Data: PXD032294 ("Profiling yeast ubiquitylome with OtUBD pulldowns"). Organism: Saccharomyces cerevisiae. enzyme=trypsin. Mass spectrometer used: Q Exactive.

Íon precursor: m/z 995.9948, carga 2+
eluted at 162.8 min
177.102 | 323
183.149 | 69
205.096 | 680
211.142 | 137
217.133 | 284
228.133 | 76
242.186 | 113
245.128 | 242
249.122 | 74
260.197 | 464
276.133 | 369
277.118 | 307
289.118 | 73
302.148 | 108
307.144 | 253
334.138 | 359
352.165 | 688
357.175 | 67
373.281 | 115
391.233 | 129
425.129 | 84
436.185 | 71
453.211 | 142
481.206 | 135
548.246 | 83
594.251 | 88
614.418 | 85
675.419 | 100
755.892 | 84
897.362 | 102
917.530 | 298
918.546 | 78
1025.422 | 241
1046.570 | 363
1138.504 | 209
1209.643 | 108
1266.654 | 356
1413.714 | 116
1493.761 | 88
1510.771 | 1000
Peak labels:
mz,ion
177.102,a2
205.096,b2
217.133,internal PF-CO
242.186,y2-H2O
245.128,internal PF
249.122,internal FE-CO
260.197,y2
277.118,internal FE
302.148,internal PFG
334.138,internal GFE
352.165,b3
357.175,internal DQI
373.281,y3
453.211,a4
481.206,b4
594.251,internal PFGYE
614.418,y5
755.892,y13(2+)
917.530,y8
1046.570,y9
1209.643,y10
1266.654,y11
1413.714,y12
1493.761,y13-NH3
1510.771,y13
Potential peptides:
1) FGFEPFGYESTDQILKL: 99%
Formula: C95H135N19O28
Mass error: +1.3 ppm
Explained intensity: 76%
Bonds covered: 11 of 16
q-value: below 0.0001
Taxon: Saccharomyces cerevisiae
Observed mass: 1989.975 Da